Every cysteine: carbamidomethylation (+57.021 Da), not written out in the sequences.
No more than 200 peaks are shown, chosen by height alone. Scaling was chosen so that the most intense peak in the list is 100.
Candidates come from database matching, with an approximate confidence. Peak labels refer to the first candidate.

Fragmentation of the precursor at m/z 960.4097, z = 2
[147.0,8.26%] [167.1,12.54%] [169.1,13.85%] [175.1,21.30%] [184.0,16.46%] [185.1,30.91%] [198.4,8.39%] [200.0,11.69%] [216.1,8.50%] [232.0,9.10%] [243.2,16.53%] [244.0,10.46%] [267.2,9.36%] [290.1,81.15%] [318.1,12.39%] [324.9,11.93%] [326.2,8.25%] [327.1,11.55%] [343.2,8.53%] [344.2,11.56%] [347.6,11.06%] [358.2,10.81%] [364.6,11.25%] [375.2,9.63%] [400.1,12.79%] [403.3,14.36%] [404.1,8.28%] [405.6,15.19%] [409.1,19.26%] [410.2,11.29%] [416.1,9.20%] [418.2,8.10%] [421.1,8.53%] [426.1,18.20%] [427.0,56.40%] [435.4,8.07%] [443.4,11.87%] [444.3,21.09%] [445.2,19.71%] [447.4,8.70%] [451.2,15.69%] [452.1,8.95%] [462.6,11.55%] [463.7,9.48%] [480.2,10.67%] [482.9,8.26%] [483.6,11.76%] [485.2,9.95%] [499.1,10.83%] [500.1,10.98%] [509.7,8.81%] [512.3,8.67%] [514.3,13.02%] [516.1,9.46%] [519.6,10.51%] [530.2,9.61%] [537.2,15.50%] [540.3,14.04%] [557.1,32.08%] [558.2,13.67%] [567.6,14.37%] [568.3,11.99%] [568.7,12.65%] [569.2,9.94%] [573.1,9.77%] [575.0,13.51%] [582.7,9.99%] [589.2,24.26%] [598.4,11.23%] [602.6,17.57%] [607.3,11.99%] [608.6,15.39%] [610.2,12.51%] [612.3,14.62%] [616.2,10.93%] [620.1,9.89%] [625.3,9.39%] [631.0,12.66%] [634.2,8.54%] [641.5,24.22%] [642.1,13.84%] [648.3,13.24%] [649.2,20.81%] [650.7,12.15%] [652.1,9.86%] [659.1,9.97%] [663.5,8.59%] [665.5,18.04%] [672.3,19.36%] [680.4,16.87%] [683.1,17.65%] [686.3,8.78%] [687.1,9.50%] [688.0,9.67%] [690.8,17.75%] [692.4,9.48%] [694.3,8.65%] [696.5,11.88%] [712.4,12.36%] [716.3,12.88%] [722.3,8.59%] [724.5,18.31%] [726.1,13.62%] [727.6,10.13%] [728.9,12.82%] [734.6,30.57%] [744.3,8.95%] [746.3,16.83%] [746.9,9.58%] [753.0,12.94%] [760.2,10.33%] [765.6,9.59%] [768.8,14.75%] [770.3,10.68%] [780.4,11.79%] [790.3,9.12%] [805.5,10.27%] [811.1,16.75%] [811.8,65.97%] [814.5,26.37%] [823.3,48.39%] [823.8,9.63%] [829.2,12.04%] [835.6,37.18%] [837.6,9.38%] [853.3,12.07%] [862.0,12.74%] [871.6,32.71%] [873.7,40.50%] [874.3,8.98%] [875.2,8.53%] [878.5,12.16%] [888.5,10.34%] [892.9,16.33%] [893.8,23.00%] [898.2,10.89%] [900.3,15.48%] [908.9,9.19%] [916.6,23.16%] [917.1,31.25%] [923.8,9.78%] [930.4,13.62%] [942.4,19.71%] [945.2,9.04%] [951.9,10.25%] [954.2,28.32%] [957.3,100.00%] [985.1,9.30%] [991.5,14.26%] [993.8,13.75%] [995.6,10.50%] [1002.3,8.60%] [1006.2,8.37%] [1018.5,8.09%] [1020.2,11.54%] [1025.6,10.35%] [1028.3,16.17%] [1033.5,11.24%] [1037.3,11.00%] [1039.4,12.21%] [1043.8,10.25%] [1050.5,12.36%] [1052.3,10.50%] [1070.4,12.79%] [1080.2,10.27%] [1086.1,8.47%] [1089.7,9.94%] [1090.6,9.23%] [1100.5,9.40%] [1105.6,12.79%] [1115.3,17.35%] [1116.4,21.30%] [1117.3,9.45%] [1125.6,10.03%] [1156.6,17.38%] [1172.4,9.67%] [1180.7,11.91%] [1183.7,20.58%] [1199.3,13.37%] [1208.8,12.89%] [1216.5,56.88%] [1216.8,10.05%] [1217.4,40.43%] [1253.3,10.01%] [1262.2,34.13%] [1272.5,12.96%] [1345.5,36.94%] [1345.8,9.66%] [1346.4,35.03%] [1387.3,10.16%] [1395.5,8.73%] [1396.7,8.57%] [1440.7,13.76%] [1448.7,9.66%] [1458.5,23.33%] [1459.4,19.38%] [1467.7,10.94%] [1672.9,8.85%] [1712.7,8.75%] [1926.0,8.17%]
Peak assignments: [(175.1, "y1 +R"), (290.1, "y2 +D"), (568.3, "y4 +YD"), (900.3, "y7 +MSN"), (1028.3, "y8 +Q"), (1216.5, "y10 +TS"), (1345.5, "y11 +E"), (1458.5, "y12 +I"), (344.2, "b3-17"), (686.3, "b6-18"), (874.3, "b8-18"), (232.0, "a2"), (1459.4, "y12 13C")]
Peptide call: QMTTIETSQMSNYDDR - near certain, 99%
Formula: C76H122N22O32S2 | Calculated mass: 1918.8037 Da | Bond coverage: 8 of 15 | From protein: CpcD phycobilisome linker-like (Tery_0986, Q117F8) | Position in protein: 3-18 | Organism: Trichodesmium erythraeum | Observed mass: 1918.805 Da | Residues whose order the peaks leave open: Q1-T4, T7-S8, M10-N12, Y13-D14

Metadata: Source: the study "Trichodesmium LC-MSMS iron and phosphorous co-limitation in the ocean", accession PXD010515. Derived from Trichodesmium erythraeum IMS101. Conditions of this sample: strain: IMS101. The peptides come from proteins digested with trypsin. Tandem mass spectra were obtained on Orbitrap Fusion. MS2 resolution: low (0.5 m/z tolerance).